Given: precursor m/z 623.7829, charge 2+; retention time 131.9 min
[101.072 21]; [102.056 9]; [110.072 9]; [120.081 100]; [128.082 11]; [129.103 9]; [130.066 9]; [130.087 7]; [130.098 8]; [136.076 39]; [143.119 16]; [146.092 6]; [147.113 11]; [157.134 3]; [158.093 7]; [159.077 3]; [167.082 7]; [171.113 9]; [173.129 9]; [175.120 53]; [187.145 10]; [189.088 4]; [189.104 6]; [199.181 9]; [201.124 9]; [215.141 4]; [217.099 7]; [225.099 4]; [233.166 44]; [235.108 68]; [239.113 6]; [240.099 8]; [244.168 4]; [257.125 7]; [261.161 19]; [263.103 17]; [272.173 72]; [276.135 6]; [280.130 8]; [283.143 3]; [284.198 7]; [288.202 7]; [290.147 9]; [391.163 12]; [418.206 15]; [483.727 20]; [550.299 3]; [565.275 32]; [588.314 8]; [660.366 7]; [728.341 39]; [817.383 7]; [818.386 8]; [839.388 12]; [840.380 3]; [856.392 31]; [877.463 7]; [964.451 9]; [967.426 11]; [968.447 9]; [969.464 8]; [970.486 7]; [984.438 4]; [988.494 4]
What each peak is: 175.120 (y1 +R), 290.147 (y2 +D), 418.206 (y3 +Q), 565.275 (y4 +F), 283.143 (y4 2+), 728.341 (y5 +Y), 856.392 (y6 +Q), 263.103 (b2 +N[Deamidated]F), 391.163 (b3 +Q), 158.093 (y1-NH3), 967.426 (y7-NH3), 483.727 (y7-H2O 2+), 235.108 (a2), 257.125 (int QQ), 276.135 (int FQ), 101.072 (imm(Q)), 120.081 (imm(F)), 136.076 (imm(Y))
Potential peptides:
  N[Deamidated]FQQYFQDR: 99%
Mass error: +7.9 ppm
Cleavages seen: 7 of 8
Protein: Lipase maturation factor 1 (LMF1, Q96S06)
Residues: 93-101
Taxon: Homo sapiens

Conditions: The sample analysed here came from Homo sapiens. Conditions of this sample: method: Q Exactive, LC-MS/MS. The enzyme used for digestion was trypsin. Fragmentation was done with HCD.